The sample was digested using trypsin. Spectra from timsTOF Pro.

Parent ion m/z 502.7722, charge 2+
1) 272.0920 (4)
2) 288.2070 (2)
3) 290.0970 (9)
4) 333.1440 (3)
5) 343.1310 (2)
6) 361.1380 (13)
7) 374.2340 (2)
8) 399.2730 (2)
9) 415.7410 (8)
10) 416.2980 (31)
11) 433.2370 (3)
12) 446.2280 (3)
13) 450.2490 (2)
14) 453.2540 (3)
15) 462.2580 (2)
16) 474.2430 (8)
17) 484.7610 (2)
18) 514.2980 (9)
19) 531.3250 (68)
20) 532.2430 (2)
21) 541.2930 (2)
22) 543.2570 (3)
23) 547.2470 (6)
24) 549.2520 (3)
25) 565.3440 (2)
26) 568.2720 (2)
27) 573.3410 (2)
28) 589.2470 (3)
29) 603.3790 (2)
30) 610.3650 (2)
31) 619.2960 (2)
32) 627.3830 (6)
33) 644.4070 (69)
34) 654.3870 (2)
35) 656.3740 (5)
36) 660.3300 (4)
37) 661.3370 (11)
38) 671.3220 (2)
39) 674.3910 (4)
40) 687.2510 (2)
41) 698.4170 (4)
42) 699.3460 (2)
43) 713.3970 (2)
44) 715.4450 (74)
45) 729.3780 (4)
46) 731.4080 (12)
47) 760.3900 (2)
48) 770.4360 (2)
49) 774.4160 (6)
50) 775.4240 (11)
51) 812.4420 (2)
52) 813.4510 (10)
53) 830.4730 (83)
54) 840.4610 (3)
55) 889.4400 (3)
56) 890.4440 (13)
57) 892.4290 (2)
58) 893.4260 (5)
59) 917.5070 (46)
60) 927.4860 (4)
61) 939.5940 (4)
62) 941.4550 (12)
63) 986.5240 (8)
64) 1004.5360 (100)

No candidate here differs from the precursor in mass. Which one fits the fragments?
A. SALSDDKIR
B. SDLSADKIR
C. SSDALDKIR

The peptide is SSDALDKIR (C). Counting the matched b and y ions gives 5 for A, 5 for B and 11 for C.

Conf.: 99%
Fragment annotation: p (1004.5360), y7 (830.4730), y6 (715.4450), y5 (644.4070), y4 (531.3250), y8 (917.5070), y3 (416.2980), b4 (361.1380), y7-NH3 (813.4510), y4-NH3 (514.2980), b3 (290.0970), y7^2 (415.7410), y5-NH3 (627.3830), y6-NH3 (698.4170), b3-H2O (272.0920), b6 (589.2470), y2 (288.2070), y3-NH3 (399.2730), y8-H2O^2 (450.2490)